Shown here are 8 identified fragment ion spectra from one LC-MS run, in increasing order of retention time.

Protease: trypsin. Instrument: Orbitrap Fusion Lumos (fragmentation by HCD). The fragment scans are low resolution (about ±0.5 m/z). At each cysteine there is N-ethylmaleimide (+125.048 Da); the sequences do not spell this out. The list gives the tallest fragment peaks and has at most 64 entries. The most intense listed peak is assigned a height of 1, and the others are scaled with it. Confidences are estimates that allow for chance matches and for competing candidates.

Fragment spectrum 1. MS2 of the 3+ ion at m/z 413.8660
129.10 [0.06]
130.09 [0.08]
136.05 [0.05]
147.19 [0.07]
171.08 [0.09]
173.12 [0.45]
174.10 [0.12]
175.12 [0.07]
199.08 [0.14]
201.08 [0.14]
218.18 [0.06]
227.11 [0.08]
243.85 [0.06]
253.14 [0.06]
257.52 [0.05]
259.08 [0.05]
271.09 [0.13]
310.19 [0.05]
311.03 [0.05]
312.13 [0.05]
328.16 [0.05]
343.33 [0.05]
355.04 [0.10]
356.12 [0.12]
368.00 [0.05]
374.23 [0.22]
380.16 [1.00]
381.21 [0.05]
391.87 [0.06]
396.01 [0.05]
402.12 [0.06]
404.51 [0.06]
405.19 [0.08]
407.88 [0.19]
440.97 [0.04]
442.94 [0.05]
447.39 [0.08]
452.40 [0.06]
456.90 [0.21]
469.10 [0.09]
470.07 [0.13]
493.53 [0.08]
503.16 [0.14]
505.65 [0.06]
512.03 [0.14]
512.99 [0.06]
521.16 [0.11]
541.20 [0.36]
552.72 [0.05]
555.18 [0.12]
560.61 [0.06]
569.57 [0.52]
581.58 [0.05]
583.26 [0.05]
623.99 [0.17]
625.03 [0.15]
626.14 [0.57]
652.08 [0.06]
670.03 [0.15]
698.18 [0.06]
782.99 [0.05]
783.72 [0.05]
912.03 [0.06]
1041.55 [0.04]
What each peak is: y3 +HAK at 355.04, y4 +D at 470.07, y5 +A at 541.20, y5^2+ at 271.09, y6 +E at 670.03, y9^2+ +EEL at 521.16, y10^2+ +P at 569.57, y10^3+ at 380.16, b2 +TP at 199.08, b3 +E at 328.16, y2-NH3 at 201.08, a2 at 171.08, b4 or y8^2+ at 456.90, b9^2+ or y9-H2O^2+ at 512.03, precursor-H2O^3+ at 407.88
Peptide: TPEELEADHAK
Estimated confidence: firm
Alternatives: none
Neutral mass: 1238.576 Da

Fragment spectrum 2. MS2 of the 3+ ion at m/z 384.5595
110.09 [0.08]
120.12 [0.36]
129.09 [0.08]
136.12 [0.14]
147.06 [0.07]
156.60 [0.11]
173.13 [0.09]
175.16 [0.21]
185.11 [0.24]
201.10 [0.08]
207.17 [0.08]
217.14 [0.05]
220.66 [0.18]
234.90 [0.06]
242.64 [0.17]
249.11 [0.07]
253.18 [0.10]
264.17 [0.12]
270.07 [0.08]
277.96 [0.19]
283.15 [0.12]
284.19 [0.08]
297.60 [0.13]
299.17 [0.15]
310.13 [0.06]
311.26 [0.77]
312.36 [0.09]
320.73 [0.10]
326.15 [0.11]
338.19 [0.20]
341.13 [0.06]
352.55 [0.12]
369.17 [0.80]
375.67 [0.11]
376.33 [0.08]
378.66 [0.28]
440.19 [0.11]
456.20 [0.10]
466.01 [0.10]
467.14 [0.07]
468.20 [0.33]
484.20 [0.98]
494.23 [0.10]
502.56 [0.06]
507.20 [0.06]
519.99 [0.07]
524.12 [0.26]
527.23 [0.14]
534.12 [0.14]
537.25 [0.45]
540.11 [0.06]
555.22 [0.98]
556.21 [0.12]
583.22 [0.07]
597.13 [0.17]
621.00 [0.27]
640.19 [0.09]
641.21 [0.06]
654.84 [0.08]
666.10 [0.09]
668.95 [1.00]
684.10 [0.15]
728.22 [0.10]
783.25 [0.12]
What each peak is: y1 +R at 175.16, y2^2+ +H at 156.60, y4 +DG at 484.20, y4^2+ at 242.64, y5 +L at 597.13, y5^2+ at 299.17, y6 +S at 684.10, y9^2+ +RVV at 519.99, b2 +LR at 270.07, b4 +VV at 468.20, b5 +S at 555.22, b5^2+ at 277.96, b5-H2O at 537.25, a3 at 341.13, b3^2+ or y3^2+ at 185.11, y3 or b3 at 369.17, y7 or b7 at 783.25, precursor-H2O^3+ at 378.66, H immonium at 110.09, b5 iso1 at 556.21
Peptide: LRVVSLDGHR
Estimated confidence: firm
Alternatives: none
Neutral mass: 1150.657 Da

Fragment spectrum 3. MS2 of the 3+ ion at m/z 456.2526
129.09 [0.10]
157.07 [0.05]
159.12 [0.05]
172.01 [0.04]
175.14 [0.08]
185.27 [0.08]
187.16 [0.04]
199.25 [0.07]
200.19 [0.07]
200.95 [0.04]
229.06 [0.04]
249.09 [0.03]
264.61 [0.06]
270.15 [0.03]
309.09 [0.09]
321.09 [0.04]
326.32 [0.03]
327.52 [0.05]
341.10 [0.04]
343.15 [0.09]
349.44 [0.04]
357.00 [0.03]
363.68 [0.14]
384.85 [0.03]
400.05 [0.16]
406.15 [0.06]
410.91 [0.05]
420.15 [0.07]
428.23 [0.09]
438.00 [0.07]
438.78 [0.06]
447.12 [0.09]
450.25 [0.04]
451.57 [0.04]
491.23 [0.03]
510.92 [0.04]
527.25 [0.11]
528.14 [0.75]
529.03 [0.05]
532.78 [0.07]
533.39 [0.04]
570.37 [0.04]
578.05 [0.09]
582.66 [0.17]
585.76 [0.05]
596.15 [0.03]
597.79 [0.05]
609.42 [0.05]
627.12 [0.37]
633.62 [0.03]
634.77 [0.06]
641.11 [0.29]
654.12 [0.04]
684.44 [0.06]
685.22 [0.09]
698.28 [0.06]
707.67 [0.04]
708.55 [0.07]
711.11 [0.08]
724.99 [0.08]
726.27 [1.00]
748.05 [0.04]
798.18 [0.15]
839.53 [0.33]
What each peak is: y1 +R at 175.14, y3 +PA at 343.15, y4 +G at 400.05, y6 +AG at 528.14, y7 +I at 641.11, y7^2+ at 321.09, b7 at 627.12, b8 +V at 726.27, b8^2+ at 363.68, b9 +I at 839.53, b9^2+ at 420.15, b10-NH3^2+ or b10-H2O^2+ at 447.12, y12-NH3^2+ or y12-H2O^2+ at 527.25, y6 iso1 at 529.03
Peptide: KAPDGTGVIAGGPAR
Estimated confidence: firm
Alternatives: none
Neutral mass: 1365.736 Da

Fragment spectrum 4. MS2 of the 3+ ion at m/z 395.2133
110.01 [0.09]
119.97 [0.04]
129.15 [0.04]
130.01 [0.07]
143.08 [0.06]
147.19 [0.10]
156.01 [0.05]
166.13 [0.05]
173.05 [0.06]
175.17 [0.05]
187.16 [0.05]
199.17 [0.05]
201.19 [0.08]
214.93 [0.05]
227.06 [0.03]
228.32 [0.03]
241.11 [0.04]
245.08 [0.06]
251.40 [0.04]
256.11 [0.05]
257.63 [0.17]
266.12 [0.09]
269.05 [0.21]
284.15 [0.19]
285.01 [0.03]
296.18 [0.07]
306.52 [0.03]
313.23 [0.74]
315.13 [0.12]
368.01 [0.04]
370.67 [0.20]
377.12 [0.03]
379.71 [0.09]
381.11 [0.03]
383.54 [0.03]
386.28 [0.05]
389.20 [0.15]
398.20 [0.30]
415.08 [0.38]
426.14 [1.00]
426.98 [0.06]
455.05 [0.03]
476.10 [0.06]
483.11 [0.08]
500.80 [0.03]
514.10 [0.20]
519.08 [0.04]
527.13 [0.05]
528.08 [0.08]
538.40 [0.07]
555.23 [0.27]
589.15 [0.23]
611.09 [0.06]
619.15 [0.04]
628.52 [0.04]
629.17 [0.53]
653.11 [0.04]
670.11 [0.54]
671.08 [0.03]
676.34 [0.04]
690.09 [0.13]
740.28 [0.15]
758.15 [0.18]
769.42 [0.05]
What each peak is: y1 +K at 147.19, y2 +H at 284.15, y3 +M at 415.08, y4^2+ +V at 257.63, y5 +D at 629.17, y5^2+ at 315.13, y6 +E at 758.15, y6^2+ at 379.71, b2 +RV at 256.11, b3 +G at 313.23, b4 +L at 426.14, b5 +E at 555.23, b6 +D at 670.11, b7 +V at 769.42, y2-H2O at 266.12, y6-H2O^2+ at 370.67, b5-H2O^2+ at 269.05, a4 or y3-NH3 at 398.20, y4 or y9^2+ at 514.10, precursor-H2O^3+ at 389.20, H immonium at 110.01, b4 iso1 at 426.98, b6 iso1 at 671.08
Peptide: RVGLEDVMHK
Estimated confidence: firm
Alternatives: none
Neutral mass: 1182.618 Da

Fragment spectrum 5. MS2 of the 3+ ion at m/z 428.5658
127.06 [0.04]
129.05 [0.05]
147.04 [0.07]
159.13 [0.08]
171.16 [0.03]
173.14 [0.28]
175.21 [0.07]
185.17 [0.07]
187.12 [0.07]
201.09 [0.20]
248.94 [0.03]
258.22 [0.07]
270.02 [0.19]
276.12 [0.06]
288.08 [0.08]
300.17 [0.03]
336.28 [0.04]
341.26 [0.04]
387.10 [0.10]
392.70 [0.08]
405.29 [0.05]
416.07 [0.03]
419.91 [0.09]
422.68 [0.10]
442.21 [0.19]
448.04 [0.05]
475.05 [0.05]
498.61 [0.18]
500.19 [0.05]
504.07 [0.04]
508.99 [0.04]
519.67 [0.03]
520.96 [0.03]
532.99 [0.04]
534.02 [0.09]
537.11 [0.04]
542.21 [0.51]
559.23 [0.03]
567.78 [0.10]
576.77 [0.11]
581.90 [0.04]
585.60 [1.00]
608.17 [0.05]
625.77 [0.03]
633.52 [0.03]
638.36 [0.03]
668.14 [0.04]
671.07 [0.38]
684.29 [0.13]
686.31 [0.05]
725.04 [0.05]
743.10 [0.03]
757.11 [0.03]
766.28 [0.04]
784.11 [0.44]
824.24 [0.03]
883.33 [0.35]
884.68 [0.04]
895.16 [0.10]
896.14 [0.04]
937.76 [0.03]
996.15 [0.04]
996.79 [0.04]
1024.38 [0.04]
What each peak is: y1 +K at 147.04, y2 +E at 276.12, y4 +EE at 534.02, y5 +H at 671.07, y5^2+ at 336.28, y6 +L at 784.11, y6^2+ at 392.70, y7 +V at 883.33, y7^2+ at 442.21, y8^2+ +I at 498.61, y9^2+ +S at 542.21, y10^2+ +S at 585.60, b2 +IS at 201.09, b3 +S at 288.08, b5 +IV at 500.19, y3-H2O at 387.10, y10-H2O^2+ at 576.77, b3-H2O at 270.02, a2 at 173.14, precursor-H2O^3+ at 422.68
Peptide: ISSIVLHEEEK
Estimated confidence: firm
Alternatives: none
Neutral mass: 1282.676 Da

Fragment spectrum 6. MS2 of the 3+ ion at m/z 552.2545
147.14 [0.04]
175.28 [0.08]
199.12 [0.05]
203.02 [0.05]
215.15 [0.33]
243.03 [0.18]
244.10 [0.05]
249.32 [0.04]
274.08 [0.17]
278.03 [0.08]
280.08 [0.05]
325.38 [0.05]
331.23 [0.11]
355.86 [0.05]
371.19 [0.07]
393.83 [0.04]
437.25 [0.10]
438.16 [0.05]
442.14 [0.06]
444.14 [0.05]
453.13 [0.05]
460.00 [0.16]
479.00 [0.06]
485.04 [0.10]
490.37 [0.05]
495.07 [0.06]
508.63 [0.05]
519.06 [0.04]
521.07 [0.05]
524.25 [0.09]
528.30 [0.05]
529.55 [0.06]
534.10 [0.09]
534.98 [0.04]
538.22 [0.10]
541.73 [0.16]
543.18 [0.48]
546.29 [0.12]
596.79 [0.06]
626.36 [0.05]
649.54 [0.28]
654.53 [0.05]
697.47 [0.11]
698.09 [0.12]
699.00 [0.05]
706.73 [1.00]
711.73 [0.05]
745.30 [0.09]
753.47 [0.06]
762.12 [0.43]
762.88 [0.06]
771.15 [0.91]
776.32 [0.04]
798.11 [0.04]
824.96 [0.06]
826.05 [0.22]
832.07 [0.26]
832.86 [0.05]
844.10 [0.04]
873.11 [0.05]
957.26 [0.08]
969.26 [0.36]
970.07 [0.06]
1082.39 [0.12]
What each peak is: y2 +VR at 274.08, y5 +NCE at 745.30, y7 +HS at 969.26, y7^2+ at 485.04, y8 +I at 1082.39, y8^2+ at 541.73, y10^2+ +SE at 649.54, y11^2+ +N at 706.73, y12^2+ +E at 771.15, b2 +IE at 243.03, b4 +NS at 444.14, a2 at 215.15, precursor-H2O^3+ at 546.29, y7 iso1 at 970.07
Peptide: IENSEIHSNCEVR
Estimated confidence: firm
Alternatives: none
Neutral mass: 1653.742 Da

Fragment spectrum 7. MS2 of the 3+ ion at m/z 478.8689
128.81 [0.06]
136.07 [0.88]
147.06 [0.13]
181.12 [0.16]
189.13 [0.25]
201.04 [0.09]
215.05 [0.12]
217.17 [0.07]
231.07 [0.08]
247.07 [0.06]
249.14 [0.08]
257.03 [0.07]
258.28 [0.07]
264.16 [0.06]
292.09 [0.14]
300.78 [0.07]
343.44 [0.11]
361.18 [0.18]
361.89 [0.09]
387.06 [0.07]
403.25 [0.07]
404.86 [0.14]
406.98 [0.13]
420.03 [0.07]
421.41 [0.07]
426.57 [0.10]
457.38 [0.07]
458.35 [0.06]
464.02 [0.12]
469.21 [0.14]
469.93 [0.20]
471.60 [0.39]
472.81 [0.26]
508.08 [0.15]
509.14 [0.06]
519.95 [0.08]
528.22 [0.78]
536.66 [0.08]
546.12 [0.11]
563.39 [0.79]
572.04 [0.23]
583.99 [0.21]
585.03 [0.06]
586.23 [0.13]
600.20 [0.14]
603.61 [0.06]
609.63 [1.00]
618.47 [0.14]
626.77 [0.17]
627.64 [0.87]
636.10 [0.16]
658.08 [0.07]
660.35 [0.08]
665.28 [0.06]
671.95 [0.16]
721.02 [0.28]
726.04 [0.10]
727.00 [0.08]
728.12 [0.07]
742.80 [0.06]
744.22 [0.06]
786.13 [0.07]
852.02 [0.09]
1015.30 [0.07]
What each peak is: y3 +YMR at 469.21, y4 +D at 583.99, y5 +H at 721.02, y5^2+ at 361.18, y7 +YM at 1015.30, y7^2+ at 508.08, y8^2+ +Q at 572.04, y9^2+ +Q at 636.10, b2 +YQ at 292.09, b3 +Q at 420.03, y8-H2O^2+ at 563.39, a2 at 264.16, y6^2+ or b6^2+ at 426.57, Y immonium at 136.07, y4 iso1 at 585.03
Peptide: YQQYMHDYMR
Estimated confidence: firm
Alternatives: none
Neutral mass: 1433.585 Da

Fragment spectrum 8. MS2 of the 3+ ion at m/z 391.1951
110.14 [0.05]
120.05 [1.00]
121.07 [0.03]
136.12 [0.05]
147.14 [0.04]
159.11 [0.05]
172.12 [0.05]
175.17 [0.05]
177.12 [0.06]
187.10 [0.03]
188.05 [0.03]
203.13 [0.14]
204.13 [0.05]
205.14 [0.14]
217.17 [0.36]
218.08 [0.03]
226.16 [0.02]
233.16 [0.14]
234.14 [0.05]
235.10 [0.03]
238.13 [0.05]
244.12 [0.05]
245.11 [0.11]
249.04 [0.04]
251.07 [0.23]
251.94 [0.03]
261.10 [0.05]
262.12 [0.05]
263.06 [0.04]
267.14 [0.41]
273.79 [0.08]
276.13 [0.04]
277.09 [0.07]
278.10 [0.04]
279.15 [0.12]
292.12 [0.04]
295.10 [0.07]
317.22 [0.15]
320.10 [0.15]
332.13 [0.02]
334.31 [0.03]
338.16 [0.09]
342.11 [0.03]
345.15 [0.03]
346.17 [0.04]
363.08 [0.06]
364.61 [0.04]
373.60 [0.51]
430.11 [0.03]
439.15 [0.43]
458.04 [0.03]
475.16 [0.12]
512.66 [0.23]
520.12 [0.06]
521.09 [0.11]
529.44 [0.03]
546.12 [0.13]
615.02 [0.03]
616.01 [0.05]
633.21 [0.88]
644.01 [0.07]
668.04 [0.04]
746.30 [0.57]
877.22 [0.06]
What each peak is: y1 +R at 175.17, y2 +Y at 338.16, y3 +H at 475.16, y4 +A at 546.12, y5 +S at 633.21, y5^2+ at 317.22, y6 +L at 746.30, y6^2+ at 373.60, y7^2+ +M at 439.15, y8^2+ +F at 512.66, b2 +FF at 295.10, y2-H2O at 320.10, b2-H2O at 277.09, b4-H2O at 521.09, a2 at 267.14, H immonium at 110.14, F immonium at 120.05, Y immonium at 136.12
Peptide: FFMLSAHYR
Estimated confidence: firm
Alternatives: none
Neutral mass: 1170.563 Da